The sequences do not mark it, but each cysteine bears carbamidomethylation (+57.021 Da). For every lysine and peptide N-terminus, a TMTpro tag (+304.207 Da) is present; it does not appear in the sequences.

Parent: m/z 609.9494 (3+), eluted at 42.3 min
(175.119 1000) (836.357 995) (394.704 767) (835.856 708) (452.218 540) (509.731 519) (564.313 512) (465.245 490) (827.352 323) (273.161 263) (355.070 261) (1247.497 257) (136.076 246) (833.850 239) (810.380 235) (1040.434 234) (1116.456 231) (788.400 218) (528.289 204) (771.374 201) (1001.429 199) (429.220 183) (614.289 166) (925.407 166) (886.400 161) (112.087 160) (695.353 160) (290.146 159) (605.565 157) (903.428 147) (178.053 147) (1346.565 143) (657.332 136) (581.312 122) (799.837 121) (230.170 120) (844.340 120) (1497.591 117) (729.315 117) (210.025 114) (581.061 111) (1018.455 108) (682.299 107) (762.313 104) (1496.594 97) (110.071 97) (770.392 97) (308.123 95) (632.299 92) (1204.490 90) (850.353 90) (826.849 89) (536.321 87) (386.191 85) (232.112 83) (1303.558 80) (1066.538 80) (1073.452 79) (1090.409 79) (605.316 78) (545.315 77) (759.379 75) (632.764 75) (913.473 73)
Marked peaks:
112.087 → imm(R-NH3)
175.119 → y1
273.161 → y4²⁺
290.146 → y2
386.191 → y6-NH3²⁺
394.704 → y6²⁺
429.220 → y3-NH3
452.218 → y7²⁺
465.245 → b1
509.731 → y8²⁺
528.289 → y4-NH3
536.321 → a2
545.315 → y4
564.313 → b2
632.764 → y10²⁺
657.332 → y5-NH3
682.299 → y11²⁺
695.353 → b3
770.392 → y6-H2O
771.374 → y6-NH3
788.400 → y6
810.380 → b4
886.400 → y7-NH3
903.428 → y7
925.407 → b5
1001.429 → y8-NH3
1018.455 → y8
1040.434 → b6
1116.456 → y9-NH3
1247.497 → y10-NH3
1346.565 → y11-NH3
What it could be:
* CVMDDDNEVRDR (0.99)
Mods: only the fixed ones; Chemical formula: C65[13C]7H119N21[15N]2O28S2; Theoretical neutral mass: 1826.8212 Da; Explained intensity: 59%; Backbone bonds with an ion: 9 of 11; Protein match: Coatomer subunit gamma-1 (Copg1, Q9QZE5); Location: 516-527; Precursor neutral mass: 1826.826 Da

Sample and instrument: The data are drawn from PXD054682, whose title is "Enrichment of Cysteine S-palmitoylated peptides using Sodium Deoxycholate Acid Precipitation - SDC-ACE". The study's record names Acyrthosiphon pisum and Mus musculus. Recorded for this sample: material: tissue membrane protein fraction (pooled TMT mix of six tissues); tmt channels: kidney, heart, brain, liver, brown adipose tissue, white adipose tissue (2 replicates each), tissue mixture; extract: SDC-ACE enriched de-palmitoylated peptides; method: TMTpro labelling, high pH RP fractionation, Orbitrap Exploris 480, HCD; fraction: high pH fraction 04. The peptides result from digestion with trypsin. Fragmentation technique: HCD.